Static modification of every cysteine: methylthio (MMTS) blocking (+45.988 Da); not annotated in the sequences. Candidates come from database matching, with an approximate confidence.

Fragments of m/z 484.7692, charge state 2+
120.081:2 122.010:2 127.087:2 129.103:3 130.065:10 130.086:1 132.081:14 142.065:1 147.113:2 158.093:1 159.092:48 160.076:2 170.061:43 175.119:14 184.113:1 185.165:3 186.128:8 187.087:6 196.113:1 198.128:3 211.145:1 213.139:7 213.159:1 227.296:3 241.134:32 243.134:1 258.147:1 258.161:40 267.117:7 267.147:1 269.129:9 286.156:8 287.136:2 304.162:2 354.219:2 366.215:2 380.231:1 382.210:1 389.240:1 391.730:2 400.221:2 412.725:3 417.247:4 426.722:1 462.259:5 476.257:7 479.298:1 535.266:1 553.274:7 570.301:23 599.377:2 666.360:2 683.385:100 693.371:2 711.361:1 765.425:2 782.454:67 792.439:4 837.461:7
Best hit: WVIH[+15.9949]IER (prob. 90%)
Modifications: oxidation on H4
Chemical formula: C45H69N13O11
Monoisotopic mass: 967.5240 Da
Error: -0.1 ppm
Cleavages seen: 6 of 6
Neutral mass: 967.524 Da
Order not shown by the fragments: none
Peaks accounted for: 175.119: y1, 304.162: y2, 417.247: y3, 570.301: y4, 683.385: y5, 782.454: y6, 391.730: y6^2+, 286.156: b2, 158.093: y1-NH3, 287.136: y2-NH3, 400.221: y3-NH3, 553.274: y4-NH3, 666.360: y5-NH3, 765.425: y6-NH3, 258.161: a2, 476.257: parent-NH3^2+, 185.165: int VI-CO, 213.159: int VI, 243.134: int IE, 267.147: int IH[+15.9949], 366.215: int VIH[+15.9949], 380.231: int IH[+15.9949]I, 479.298: int VIH[+15.9949]I, 159.092: W immonium

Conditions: Source organism: Arabidopsis thaliana. Sample details: strain: Col-0; material: seedlings, 7-day-old; extract: streptavidin pull-down of biotinylated proteins, on-bead trypsin digest. Digestion enzyme: trypsin. Which instrument and fragmentation? Orbitrap Exploris 480 and HCD.